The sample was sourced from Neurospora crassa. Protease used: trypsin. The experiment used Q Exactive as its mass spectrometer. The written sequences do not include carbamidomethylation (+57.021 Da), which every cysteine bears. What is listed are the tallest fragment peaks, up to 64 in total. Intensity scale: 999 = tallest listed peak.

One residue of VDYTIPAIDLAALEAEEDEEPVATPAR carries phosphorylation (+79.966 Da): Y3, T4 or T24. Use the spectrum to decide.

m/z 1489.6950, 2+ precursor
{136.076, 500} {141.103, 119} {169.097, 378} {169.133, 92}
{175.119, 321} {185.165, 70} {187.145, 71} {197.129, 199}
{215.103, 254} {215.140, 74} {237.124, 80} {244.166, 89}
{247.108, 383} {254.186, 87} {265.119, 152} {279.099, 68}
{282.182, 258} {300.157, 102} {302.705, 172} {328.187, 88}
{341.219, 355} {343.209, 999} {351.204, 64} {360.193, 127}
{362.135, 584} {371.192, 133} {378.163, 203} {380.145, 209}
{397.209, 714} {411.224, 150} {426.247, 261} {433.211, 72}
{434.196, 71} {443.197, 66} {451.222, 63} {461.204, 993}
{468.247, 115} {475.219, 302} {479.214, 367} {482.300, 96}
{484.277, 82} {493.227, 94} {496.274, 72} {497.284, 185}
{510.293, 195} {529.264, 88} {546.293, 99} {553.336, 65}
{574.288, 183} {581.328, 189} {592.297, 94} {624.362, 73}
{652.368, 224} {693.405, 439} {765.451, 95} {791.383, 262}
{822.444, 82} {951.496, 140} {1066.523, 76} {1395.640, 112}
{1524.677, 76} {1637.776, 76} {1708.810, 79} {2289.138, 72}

The site that agrees with b4 at 479.214, b5 at 592.297 and y7 at 791.383 is T24 and not T4. When tested against b3 at 378.163, b4 at 479.214 and y7 at 791.383, the placement at T24 holds and the placement at Y3 does not. The modified site is T24, giving VDYTIPAIDLAALEAEEDEEPVAT[+79.9663]PAR.

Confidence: 99%
Fragment matches:
175.12,y1
343.21,y3
791.38,y7
215.10,b2
378.16,b3
479.21,b4
592.30,b5
426.25,y4-H3PO4
497.28,y5-H3PO4
693.41,y7-H3PO4
822.44,y8-H3PO4
951.50,y9-H3PO4
1066.52,y10-H3PO4
1395.64,y13-H3PO4
1524.68,y14-H3PO4
1637.78,y15-H3PO4
1708.81,y16-H3PO4
2289.14,y22-H3PO4
461.20,b4-H2O
574.29,b5-H2O
451.22,a4
141.10,internal PA-CO
169.10,internal PA
169.13,internal PV-CO
187.15,internal TI-CO
197.13,internal PV
215.14,internal TI
237.12,internal YT-CO
247.11,internal YT-H2O
265.12,internal YT
279.10,internal DY
282.18,internal IPA
300.16,internal AID
362.14,internal DYT-H2O
371.19,internal DLAA
380.15,internal DYT
397.21,internal PAID
493.23,internal DYTI
510.29,internal PAIDL
581.33,internal PAIDLA
136.08,immonium Y